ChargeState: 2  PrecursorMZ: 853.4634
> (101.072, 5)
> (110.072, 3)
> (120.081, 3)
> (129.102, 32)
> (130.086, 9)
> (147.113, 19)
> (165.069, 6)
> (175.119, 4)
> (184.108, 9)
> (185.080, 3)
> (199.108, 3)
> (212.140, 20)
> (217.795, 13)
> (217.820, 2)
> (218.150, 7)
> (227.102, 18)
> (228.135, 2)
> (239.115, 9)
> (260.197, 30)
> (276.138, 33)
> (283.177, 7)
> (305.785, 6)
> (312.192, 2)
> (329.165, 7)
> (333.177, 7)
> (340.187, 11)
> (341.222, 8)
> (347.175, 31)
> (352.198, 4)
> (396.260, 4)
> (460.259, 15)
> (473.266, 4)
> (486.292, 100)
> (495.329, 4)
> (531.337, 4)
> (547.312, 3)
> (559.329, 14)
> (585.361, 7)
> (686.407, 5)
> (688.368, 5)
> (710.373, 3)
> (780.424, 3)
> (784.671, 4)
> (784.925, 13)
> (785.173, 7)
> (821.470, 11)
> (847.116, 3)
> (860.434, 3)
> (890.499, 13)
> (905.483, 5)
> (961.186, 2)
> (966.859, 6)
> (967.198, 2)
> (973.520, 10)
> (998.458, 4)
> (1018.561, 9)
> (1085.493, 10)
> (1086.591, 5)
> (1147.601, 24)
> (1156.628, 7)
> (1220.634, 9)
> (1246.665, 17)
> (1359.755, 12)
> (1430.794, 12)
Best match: M[+15.9949]KALVEQGFTVPEIK
Assignment confidence: very strong, 99%
Modified residues: oxidation on M1
Formula: C77H128N18O23S
Monoisotopic mass: 1704.9120 Da
Bond coverage: 11 of 14
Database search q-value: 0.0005
From protein: Apolipoprotein B-100 (APOB, P04114)
Location: 2577-2591
Species: Homo sapiens
Neutral mass: 1704.912 Da
Labelled peaks: 101.072 = immonium Q | 120.081 = immonium F | 129.102 = y1-H2O | 130.086 = y1-NH3 | 147.113 = y1 | 199.108 = int(PE-CO) | 212.140 = b2-CH4SO | 227.102 = int(PE) | 260.197 = y2 | 276.138 = b2 | 283.177 = b3-CH4SO | 329.165 = b3-H2O | 340.187 = int(PEI) | 347.175 = b3 | 396.260 = b4-CH4SO | 460.259 = b4 | 486.292 = y4 | 495.329 = b5-CH4SO | 559.329 = b5 | 585.361 = y5 | 686.407 = y6 | 688.368 = b6 | 821.470 = prec-CH4SO^2 | 890.499 = y8 | 1018.561 = y9 | 1147.601 = y10 | 1220.634 = b11 | 1246.665 = y11 | 1359.755 = y12 | 1430.794 = y13
Likely also present: GM[+15.9949]TRPLSTLISSSQSC[+57.0215]QYTLDAK (3+), giving 218.150 = y2 | 333.177 = y3 | 547.312 = y5 | 710.373 = y6 | 860.434 = b8 | 973.520 = b9 | 998.458 = y8 | 1085.493 = y9 | 1086.591 = b10

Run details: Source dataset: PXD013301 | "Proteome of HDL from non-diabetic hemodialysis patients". Sample organism: Homo sapiens. Sample conditions: material: HDL from plasma; clinical group: healthy control (potential kidney donor). The peptides result from digestion with trypsin. The data come from Q Exactive.